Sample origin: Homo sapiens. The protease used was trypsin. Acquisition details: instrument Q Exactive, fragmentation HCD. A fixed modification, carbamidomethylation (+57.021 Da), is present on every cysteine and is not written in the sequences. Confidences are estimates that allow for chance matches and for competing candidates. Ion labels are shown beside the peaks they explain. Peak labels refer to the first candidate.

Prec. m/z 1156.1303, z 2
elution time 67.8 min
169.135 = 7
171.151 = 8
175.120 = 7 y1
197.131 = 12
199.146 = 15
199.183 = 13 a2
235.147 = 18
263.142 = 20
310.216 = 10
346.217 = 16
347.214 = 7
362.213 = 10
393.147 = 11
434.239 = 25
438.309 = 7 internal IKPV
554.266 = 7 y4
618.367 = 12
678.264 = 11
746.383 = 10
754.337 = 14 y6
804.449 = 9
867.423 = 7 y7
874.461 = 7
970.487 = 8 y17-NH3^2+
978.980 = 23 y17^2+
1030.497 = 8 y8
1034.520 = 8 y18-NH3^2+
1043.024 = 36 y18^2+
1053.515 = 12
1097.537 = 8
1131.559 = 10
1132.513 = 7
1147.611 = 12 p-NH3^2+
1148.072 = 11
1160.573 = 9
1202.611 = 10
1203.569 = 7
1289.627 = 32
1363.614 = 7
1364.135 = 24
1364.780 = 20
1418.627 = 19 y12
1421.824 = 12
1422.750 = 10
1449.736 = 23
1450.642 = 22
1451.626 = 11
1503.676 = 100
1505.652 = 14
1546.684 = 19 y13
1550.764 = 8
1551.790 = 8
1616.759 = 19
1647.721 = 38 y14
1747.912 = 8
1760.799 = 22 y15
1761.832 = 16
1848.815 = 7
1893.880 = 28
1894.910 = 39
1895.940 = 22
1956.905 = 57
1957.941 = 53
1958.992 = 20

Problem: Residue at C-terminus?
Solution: That is arginine (R).

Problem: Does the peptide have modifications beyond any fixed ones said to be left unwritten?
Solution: No modification to report.

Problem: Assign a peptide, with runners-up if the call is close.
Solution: IIKPVLTQESATYIAEEYSR - 99%

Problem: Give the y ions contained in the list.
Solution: y1, y4, y6, y7, y8, y12, y13, y14, y15, y17 and y18.

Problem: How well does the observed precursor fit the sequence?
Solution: The deviation from the calculated m/z of 1156.1126 is +15.3 ppm.

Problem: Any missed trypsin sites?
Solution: Zero missed sites.

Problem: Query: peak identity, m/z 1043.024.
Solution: m/z 1043.024 is y18^2+: the last 18 residues (KPVLTQESATYIAEEYSR), charge 2+.